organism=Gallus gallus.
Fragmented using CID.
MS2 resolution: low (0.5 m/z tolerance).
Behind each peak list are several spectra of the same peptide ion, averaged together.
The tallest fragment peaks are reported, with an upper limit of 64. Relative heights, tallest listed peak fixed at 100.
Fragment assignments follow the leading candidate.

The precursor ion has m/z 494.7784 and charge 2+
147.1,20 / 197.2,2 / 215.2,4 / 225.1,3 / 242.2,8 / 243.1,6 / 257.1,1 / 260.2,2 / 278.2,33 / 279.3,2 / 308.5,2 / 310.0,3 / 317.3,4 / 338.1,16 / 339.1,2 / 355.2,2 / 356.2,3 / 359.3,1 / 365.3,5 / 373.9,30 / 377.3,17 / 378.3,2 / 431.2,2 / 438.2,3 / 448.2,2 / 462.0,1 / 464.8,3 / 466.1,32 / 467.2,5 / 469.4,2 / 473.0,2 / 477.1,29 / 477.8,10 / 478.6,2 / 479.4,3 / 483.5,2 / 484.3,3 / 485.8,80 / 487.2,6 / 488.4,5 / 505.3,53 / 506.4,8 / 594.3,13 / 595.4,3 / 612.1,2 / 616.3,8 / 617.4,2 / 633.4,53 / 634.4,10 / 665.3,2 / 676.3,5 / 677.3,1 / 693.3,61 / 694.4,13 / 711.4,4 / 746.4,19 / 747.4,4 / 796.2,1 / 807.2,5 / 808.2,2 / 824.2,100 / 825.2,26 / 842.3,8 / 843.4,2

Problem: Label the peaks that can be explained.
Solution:
ion	m/z
y1	147.1
y2	278.2
y3	377.3
y4	505.3
y5	633.4
y5^2	317.3
y6	746.4
y6^2	373.9
b2	243.1
b3	356.2
b4	484.3
b6	711.4
b7	842.3
y5-17	616.3
b2-18	225.1
b3-18	338.1
b5-18	594.3
b6-18	693.3
a2	215.2
precursor-18^2	485.8
y3 iso1	378.3
y4 iso1	506.4
y5-17 iso1	617.4
y5 iso1	634.4
y6 iso1	747.4
b7 iso1	843.4

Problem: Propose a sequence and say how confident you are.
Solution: ELLQQVMK [confident]

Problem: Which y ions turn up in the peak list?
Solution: y1, y2, y3, y4, y5 and y6.

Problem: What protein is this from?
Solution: Vitellogenin-2 (VTG2, P02845), residues 746 to 753.